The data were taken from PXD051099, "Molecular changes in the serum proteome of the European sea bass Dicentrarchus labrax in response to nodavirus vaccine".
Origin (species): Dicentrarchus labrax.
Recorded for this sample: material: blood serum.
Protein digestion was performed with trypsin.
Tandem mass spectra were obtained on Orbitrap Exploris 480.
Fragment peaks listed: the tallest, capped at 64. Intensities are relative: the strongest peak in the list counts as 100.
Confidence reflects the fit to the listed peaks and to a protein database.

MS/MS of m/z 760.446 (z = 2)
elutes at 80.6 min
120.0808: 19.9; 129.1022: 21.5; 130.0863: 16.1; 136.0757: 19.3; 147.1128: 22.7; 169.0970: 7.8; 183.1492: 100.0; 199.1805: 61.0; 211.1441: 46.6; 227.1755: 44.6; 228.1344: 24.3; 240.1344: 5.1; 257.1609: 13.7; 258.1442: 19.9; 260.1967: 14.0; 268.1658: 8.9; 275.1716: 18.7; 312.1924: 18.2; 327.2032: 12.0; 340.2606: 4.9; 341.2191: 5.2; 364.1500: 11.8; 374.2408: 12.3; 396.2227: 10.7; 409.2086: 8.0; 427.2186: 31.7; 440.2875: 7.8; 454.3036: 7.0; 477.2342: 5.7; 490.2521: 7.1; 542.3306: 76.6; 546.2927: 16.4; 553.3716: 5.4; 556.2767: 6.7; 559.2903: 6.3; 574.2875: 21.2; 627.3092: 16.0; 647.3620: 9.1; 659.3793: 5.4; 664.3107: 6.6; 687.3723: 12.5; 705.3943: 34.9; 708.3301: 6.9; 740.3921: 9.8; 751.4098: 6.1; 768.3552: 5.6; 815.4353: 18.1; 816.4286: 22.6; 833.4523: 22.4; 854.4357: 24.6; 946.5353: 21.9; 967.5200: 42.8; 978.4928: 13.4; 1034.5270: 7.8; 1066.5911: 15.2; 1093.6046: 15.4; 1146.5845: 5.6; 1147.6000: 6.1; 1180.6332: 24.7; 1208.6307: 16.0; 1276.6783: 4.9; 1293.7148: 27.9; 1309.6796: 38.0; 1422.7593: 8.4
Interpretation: LILNVINLHDDLK
Match confidence: 99%
Mods: none; Molecular formula: C69H118N18O20; Calculated mass: 1518.8770 Da; Explained intensity: 34%; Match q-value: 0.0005; Source protein: B30.2/SPRY domain-containing protein (si:ch211-14a17.10, A0A8P4GA14); Position in protein: 476-488; Taxon: Dicentrarchus labrax; Measured neutral mass: 1518.877 Da; Order taken from the database: none
Assignments:
147.1128 → y1
260.1967 → y2
490.2521 → y4
627.3092 → y5
740.3921 → y6
854.4357 → y7
967.5200 → y8
1066.5911 → y9
1180.6332 → y10
1293.7148 → y11
647.3620 → y11++
227.1755 → b2
340.2606 → b3
454.3036 → b4
553.3716 → b5
129.1022 → y1-H2O
130.0863 → y1-NH3
1276.6783 → y11-NH3
199.1805 → a2
327.2032 → internal LNV
341.2191 → internal ILN
440.2875 → internal ILNV